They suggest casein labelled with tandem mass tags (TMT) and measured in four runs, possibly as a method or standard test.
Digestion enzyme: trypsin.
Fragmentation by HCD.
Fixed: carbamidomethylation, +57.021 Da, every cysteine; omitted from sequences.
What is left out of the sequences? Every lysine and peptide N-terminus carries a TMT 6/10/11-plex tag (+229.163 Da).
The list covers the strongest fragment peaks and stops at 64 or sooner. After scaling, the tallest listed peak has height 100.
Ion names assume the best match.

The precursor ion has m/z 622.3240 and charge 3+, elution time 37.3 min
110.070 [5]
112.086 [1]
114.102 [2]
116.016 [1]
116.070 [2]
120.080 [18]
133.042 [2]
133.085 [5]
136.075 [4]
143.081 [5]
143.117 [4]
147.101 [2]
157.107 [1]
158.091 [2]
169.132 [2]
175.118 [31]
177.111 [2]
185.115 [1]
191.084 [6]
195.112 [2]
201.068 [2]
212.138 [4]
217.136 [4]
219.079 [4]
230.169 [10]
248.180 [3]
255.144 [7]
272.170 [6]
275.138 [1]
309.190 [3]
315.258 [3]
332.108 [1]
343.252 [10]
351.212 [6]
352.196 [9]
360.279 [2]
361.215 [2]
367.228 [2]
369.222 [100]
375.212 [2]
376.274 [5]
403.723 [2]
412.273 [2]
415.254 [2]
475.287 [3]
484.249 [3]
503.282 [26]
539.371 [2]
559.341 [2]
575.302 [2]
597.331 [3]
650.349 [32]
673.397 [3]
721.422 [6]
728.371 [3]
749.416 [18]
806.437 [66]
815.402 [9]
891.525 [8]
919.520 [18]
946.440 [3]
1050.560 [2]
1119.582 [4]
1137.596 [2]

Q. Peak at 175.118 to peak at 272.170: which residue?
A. That is a gap of 97.052, so it matches proline (P) (residue mass 97.053).

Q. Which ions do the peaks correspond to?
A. 175.118 (y(1)), 272.170 (y(2)), 369.222 (y(3)), 185.115 (y(3)++), 484.249 (y(4)), 597.331 (y(5)), 728.371 (y(6)), 815.402 (y(7)), 946.440 (y(8)), 343.252 (b(1)), 503.282 (b(2)), 650.349 (b(3)), 749.416 (b(4)), 806.437 (b(5)), 919.520 (b(6)), 1050.560 (b(7)), 1137.596 (b(8)), 157.107 (y(1)-H2O), 158.091 (y(1)-NH3), 255.144 (y(2)-NH3), 351.212 (y(3)-H2O), 352.196 (y(3)-NH3), 1119.582 (b(8)-H2O), 315.258 (a(1)), 475.287 (a(2)), 721.422 (a(4)), 891.525 (a(6)), 191.084 (internal MS-CO), 195.112 (internal PP), 201.068 (internal MS-H2O), 219.079 (internal MS), 112.086 (immonium R-NH3), 120.080 (immonium F), 133.042 (immonium C(cam)), 230.169 (cleaved tag)

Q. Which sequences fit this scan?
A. LCFVGLMSMIDPPR - 0.99